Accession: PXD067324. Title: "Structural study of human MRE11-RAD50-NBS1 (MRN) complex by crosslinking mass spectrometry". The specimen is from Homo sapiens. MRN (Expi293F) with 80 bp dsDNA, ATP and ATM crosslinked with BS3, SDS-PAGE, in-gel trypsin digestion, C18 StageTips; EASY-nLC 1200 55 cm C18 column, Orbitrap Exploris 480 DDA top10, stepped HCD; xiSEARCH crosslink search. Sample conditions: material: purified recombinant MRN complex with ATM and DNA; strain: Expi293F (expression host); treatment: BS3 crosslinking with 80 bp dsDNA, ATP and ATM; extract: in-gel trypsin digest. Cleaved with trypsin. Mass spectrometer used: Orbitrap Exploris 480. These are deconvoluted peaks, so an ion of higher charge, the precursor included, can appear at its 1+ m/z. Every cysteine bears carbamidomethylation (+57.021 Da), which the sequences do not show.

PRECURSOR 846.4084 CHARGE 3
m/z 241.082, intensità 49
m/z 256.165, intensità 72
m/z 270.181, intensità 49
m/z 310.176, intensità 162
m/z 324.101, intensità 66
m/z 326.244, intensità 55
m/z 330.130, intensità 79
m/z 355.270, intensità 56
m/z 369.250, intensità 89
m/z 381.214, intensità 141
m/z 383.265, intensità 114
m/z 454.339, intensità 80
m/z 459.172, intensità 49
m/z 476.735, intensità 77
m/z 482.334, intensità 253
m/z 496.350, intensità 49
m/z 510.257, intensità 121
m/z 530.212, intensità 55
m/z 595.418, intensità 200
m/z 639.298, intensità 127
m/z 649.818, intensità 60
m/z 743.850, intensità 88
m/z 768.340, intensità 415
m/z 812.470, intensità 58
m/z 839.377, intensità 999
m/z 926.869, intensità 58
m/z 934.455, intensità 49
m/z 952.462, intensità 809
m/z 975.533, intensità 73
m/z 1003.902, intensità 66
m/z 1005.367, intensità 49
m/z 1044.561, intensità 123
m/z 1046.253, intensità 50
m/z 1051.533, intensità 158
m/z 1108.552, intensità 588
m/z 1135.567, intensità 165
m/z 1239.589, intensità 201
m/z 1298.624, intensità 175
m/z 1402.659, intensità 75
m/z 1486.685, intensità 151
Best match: LLVGVLGCYCYMGVIAEEEAYK
Certainty: confident
Formula: C114H177N25O34S3 | Calculated monoisotopic mass: 2536.2052 Da | Intensity explained: 90% | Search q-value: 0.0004 | Protein match: Serine-protein kinase ATM (ATM, Q13315) | Protein's organism: Homo sapiens | Residues the ladder does not order: L1-V3, G7-C8, Y21-K22
Ion assignments:
m/z 839.377: y7
m/z 952.462: y8
m/z 1108.552: y10
m/z 768.340: y6
m/z 482.334: b5
m/z 1239.589: y11
m/z 595.418: b6
m/z 1298.624: b11
m/z 1135.567: b10
m/z 310.176: y2
m/z 1051.533: y9
m/z 1486.685: b13
m/z 381.214: y3
m/z 639.298: y5
m/z 510.257: y4
m/z 383.265: b4
m/z 369.250: int LVGV
m/z 454.339: a5
m/z 330.130: int AEE
m/z 476.735: y8(2+)
m/z 1402.659: y12
m/z 975.533: b9
m/z 256.165: int VGV
m/z 324.101: int CY
m/z 812.470: b8
m/z 355.270: a4
m/z 326.244: b3
m/z 270.181: int LVG
m/z 934.455: y8-H2O
m/z 459.172: int AEEE